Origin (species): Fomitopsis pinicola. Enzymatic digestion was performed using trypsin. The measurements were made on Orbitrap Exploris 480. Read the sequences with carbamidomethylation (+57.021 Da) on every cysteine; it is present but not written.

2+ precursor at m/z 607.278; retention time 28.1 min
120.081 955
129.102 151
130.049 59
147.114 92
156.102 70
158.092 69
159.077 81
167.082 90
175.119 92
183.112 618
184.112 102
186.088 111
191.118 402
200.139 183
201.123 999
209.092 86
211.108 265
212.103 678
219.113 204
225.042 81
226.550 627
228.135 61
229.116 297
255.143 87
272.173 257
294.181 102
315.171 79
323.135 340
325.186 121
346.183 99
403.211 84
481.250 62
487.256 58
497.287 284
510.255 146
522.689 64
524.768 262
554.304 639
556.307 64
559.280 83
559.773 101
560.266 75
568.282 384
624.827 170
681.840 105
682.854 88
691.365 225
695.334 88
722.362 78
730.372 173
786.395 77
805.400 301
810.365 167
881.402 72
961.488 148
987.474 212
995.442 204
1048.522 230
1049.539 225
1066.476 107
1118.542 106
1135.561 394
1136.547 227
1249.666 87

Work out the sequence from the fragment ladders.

The precursor ion (m/z 607.278, charge 2+) has a neutral mass of 1212.541 Da.

y ladder, read from the C-terminal end, beginning with water plus a proton (19.018):
y1 147.114: +128.096 = K
y2 294.181: +147.067 = F
y4 510.255: +216.074 = perhaps D + T, or E + S (order unknown)
y6 695.334: +185.079 = perhaps A + N, or G + Q (order unknown)
y7 810.365: +115.031 = D
y8 881.402: +71.037 = A
y9 995.442: +114.040 = N
y10 1066.476: +71.034 = A
From the last y ion up to MH+: 147.07 = F

Partial sequence: FANAD[gap 185.079][gap 216.074]FK.

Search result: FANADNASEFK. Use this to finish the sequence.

Gap 185.079 -> NA (185.080)
Gap 216.074 -> SE (216.075)
Whole peptide: calculated 1212.541 Da, measured 1212.541.

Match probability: 99%
Fragment assignments:
imm. F	120.081
y1-H2O	129.102
y1	147.114
a2	191.118
b2	219.113
y2	294.181
y4	510.255
y6	695.334
y7	810.365
y8	881.402
y9	995.442
y10	1066.476
Probably co-isolated: EVEPNLSSGVNHGPGAPR, charge 3, m/z 606.30; its peaks: y1 175.119, b2 229.116, y2 272.173, y5 497.287, y6 554.304, y7 691.365, y12 1135.561